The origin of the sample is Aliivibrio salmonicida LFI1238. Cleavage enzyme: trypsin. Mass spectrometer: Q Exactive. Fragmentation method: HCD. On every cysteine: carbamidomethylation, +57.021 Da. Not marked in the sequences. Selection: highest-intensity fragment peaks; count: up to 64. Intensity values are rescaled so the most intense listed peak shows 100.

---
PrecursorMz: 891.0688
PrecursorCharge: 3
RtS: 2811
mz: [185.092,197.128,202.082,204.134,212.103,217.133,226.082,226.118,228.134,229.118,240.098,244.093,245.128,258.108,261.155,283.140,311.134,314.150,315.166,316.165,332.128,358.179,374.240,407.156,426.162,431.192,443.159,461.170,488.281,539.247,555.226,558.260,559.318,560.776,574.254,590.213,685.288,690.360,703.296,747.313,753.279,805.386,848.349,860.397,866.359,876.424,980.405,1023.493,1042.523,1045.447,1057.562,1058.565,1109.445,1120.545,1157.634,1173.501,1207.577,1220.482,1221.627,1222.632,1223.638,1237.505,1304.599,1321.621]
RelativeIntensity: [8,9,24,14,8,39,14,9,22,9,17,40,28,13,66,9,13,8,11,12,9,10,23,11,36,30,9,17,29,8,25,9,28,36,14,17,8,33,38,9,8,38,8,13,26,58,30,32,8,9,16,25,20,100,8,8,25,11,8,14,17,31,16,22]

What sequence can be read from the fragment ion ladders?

Converting the precursor at m/z 891.0688 (3+) to neutral mass gives 2670.185 Da.

y ions, from the C-terminus, starting at water plus a proton (19.018):
y2 204.134: +185.116 = possibly G + K (order not shown)
y3 261.155: +57.021 = G
y4 374.240: +113.085 = L/I
y5 488.281: +114.041 = N
y6 559.318: +71.037 = A
y7 690.360: +131.042 = M
y8 805.386: +115.026 = D
y9 876.424: +71.038 = A
y10 1023.493: +147.069 = F
y11 1120.545: +97.052 = P
y12 1207.577: +87.032 = S
y13 1321.621: +114.044 = N
Remaining mass between the last y ion and MH+: 1349.57 = a gap (residues unknown)

b series, reading in from the N-terminus, initial value a proton (1.007):
b ion 358.179: +357.172 = a gap (residues unknown)
b ion 574.254: +216.075 = possibly D + T, or E + S (order not shown)
b ion 703.296: +129.042 = E
b ion 866.359: +163.063 = Y
b ion 980.405: +114.046 = N
b ion 1109.445: +129.040 = E
b ion 1237.505: +128.060 = Q

Between the cleavages of b 1237.505 and y 1321.621, by the precursor mass: 113.07 = L/I

Sequence with mass gaps: [357.172 Da][216.075 Da]EYNEQLNSPFADMANLG[185.116 Da]. L stands for leucine or isoleucine, which have the same mass.

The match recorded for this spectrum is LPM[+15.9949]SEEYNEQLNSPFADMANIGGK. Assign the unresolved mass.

357.172 = LPM[+15.9949] (calculated 357.172)
216.075 = SE (calculated 216.075)
185.116 = GK (calculated 185.116)
The peptide's calculated mass is 2670.194 Da.

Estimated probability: 99%
Peak identities:
- internal SP, 185.092
- internal NS, 202.082
- y2, 204.134
- internal PF-CO, 217.133
- internal NE-H2O, 226.082
- internal LN, 228.134
- internal EQ-H2O, 240.098
- internal NE, 244.093
- internal PF, 245.128
- internal EQ, 258.108
- y3, 261.155
- internal LNS, 315.166
- internal PFA, 316.165
- internal PM[+15.9949]S, 332.128
- b3, 358.179
- y4, 374.240
- internal EYN, 407.156
- internal PFAD, 431.192
- internal PM[+15.9949]SE, 461.170
- y5, 488.281
- y6, 559.318
- y11++, 560.776
- b5, 574.254
- internal PM[+15.9949]SEE, 590.213
- b6-H2O, 685.288
- y7, 690.360
- b6, 703.296
- internal PM[+15.9949]SEEY, 753.279
- y8, 805.386
- b7-H2O, 848.349
- b7, 866.359
- y9, 876.424
- b8, 980.405
- y10, 1023.493
- b9-CH4SO, 1045.447
- b9, 1109.445
- y11, 1120.545
- b10-CH4SO, 1173.501
- y12, 1207.577
- b10-NH3, 1220.482
- b10, 1237.505
- y13-NH3, 1304.599
- y13, 1321.621